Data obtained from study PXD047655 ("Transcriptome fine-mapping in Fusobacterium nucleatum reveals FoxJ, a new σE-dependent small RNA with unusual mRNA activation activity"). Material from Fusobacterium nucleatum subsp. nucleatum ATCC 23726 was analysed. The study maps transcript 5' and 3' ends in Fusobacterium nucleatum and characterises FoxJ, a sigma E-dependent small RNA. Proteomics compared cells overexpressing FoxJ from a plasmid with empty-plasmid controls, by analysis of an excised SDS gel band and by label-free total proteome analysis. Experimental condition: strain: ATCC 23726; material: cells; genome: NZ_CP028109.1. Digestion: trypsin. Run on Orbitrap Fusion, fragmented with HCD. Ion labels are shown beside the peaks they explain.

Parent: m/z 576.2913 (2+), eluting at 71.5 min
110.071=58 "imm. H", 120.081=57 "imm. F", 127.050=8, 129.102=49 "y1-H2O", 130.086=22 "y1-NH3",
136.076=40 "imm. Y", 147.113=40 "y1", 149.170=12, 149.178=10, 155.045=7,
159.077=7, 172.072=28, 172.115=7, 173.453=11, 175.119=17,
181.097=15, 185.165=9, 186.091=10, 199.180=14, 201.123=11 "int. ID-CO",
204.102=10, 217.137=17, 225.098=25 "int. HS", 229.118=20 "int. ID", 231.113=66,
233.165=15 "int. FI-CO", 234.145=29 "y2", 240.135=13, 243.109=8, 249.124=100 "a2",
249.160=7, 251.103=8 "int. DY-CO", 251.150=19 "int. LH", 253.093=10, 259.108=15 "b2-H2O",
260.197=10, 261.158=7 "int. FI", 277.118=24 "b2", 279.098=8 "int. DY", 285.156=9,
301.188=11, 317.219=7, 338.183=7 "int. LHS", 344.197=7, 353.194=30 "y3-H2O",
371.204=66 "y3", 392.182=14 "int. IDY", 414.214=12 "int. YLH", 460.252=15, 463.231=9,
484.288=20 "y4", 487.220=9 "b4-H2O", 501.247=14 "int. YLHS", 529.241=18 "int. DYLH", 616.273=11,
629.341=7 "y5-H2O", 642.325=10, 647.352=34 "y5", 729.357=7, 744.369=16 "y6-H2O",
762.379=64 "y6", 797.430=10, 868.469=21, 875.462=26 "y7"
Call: EFIDYLHSK [firm, 99%]
Chemical formula: C54H78N12O16; Calculated mass: 1150.5659 Da; Error: +1.9 ppm; Matched intensity: 68%; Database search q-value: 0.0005; Taxon: Fusobacterium nucleatum; Neutral mass: 1150.568 Da